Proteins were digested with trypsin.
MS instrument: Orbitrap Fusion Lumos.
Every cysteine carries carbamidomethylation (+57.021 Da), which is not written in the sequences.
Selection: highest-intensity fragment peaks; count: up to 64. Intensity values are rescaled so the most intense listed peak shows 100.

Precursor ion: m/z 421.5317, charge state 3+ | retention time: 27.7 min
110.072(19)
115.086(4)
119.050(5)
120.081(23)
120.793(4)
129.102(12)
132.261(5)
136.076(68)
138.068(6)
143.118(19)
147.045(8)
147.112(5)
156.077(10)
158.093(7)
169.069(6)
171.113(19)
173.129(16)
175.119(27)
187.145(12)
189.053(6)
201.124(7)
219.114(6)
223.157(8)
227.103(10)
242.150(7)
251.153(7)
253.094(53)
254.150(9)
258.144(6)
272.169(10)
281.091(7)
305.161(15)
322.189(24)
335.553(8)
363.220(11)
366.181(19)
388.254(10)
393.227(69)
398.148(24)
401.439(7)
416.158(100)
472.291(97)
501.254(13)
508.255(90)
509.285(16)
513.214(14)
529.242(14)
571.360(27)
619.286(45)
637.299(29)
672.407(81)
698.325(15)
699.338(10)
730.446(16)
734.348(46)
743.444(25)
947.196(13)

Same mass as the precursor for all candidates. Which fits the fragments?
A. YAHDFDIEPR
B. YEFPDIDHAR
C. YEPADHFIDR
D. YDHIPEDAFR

Option D. Matched b and y ions stand at 2 for A, 1 for B, 1 for C and 8 for D.

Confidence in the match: very high, 99%
Matched peaks: imm H 110.07, imm F 120.08, imm Y 136.08, y_1-NH3 158.09, y_1 175.12, internal-AF 219.11, internal-HI-CO 223.16, internal-PE 227.10, internal-HI 251.15, internal-DH 253.09, y_2-NH3 305.16, y_2 322.19, internal-DHI 366.18, y_3 393.23, b_3-H2O 398.15, b_3 416.16, y_4 508.26, b_4 529.24, y_5-H2O 619.29, y_5 637.30, y_6 734.35